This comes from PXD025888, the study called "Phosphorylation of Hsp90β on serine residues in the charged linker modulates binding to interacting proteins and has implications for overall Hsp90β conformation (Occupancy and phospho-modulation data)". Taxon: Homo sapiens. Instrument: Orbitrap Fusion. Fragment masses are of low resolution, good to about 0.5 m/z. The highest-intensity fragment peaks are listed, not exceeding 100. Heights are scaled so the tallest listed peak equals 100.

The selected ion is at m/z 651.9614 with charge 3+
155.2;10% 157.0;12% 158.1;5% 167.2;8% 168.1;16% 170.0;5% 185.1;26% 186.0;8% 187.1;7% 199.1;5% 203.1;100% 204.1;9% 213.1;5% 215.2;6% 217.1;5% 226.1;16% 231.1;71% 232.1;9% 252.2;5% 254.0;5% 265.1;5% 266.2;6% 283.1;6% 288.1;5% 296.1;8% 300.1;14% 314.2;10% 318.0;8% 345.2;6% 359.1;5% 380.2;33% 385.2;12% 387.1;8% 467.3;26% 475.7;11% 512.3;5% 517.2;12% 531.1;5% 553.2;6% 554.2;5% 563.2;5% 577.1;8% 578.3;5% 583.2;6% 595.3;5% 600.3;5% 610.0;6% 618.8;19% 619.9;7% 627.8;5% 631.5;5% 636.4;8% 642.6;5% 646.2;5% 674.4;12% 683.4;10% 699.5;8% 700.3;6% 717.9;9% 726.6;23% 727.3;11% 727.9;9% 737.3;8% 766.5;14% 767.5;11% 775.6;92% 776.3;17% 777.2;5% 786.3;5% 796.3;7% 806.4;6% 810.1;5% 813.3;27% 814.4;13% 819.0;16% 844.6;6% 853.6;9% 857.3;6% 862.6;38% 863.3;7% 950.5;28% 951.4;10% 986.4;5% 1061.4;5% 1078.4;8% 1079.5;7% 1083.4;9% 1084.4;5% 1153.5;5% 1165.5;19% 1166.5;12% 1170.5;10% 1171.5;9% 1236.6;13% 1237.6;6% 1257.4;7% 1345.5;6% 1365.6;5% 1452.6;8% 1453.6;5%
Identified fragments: {"y1": 155.2, "y2": 283.1, "y3": 380.2, "y4": 467.3, "y5": 595.3, "y7": 813.3, "y8": 950.5, "y8^2+": 475.7, "y9": 1078.4, "y10": 1165.5, "y11": 1236.6, "y11^2+": 618.8, "y12": 1365.6, "y12^2+": 683.4, "y13^2+": 727.3, "y14^2+": 775.6, "y14^3+": 517.2, "y15^2+": 819.0, "y16^2+": 862.6, "b2": 231.1, "b3": 318.0, "y2-H2O": 265.1, "y2-NH3": 266.2, "y12-H2O^2+": 674.4, "y13-H2O^2+": 717.9, "y14-H2O^2+": 766.5, "y16-H2O^2+": 853.6, "b2-H2O": 213.1, "b3-H2O": 300.1, "b4-H2O": 387.1, "b10-H2O": 986.4, "a2": 203.1, "y7 13C": 814.4, "y8 13C": 951.4, "y9 13C": 1079.5, "y10 13C": 1166.5, "y11 13C": 1237.6}
Best match: TESSPSEASQHSMQSPQK[Label:13C(6)15N(2)]
Posterior probability: 99%
Modified residues: a heavy SILAC label on K18 | Elemental formula: C71[13C]6H124N22[15N]2O33S | Calculated monoisotopic mass: 1952.8625 Da | Precursor mass error: -0.1 ppm | Backbone bonds with an ion: 15 of 17 | Taxon: Homo sapiens | Observed mass: 1952.862 Da